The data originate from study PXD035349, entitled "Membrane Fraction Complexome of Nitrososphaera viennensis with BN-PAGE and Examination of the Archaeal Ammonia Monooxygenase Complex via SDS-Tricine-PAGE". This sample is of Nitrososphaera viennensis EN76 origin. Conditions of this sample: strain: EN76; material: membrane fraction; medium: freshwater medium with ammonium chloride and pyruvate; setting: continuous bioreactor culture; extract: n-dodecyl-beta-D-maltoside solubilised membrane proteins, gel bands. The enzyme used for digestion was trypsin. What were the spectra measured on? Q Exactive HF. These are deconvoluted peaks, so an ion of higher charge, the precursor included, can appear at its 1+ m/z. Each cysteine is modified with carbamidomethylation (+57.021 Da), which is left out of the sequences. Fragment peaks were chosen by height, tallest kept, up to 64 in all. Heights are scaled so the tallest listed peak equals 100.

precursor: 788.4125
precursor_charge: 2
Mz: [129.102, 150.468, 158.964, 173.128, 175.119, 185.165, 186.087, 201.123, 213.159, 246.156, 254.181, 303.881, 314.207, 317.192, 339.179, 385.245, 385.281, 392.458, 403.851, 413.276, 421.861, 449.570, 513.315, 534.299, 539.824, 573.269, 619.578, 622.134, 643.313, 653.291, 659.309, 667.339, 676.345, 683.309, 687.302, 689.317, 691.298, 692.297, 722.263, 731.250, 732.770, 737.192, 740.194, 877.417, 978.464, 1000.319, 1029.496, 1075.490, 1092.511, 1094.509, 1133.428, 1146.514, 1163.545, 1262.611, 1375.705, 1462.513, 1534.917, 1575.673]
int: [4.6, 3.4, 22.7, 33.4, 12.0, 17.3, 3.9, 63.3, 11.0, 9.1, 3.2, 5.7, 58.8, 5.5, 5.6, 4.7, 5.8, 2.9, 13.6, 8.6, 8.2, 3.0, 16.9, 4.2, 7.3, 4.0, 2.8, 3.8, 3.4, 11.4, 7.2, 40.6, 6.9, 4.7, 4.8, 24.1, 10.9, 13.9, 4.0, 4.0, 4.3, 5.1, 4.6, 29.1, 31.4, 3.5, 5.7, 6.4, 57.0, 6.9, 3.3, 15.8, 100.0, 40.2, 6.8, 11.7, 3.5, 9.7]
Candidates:
1. TVLVANTSNM(+31.99)PVAAR | fairly confident
Formula: C65H114N20O23S; Calculated mass: 1574.8086 Da; Precursor mass error: +1.1 ppm; Intensity explained: 67%; Bonds covered: 11 of 14; Organism: Nitrososphaera viennensis; Order not shown by the fragments: T1-V2, S8-N9, P11-V12
Peak labels: 175.119 = y1, 246.156 = y2, 317.192 = y3, 513.315 = y5, 676.345 = y6, 877.417 = y8, 978.464 = y9, 1092.511 = y10, 1163.545 = y11, 1262.611 = y12, 1375.705 = y13, 201.123 = b2, 314.207 = b3, 413.276 = b4, 659.309 = y6-NH3, 1075.490 = y10-NH3, 1146.514 = y11-NH3, 573.269 = y11-H2O++, 173.128 = a2, 385.281 = a4, 185.165 = int VL-CO, 186.087 = int AN, 213.159 = int VL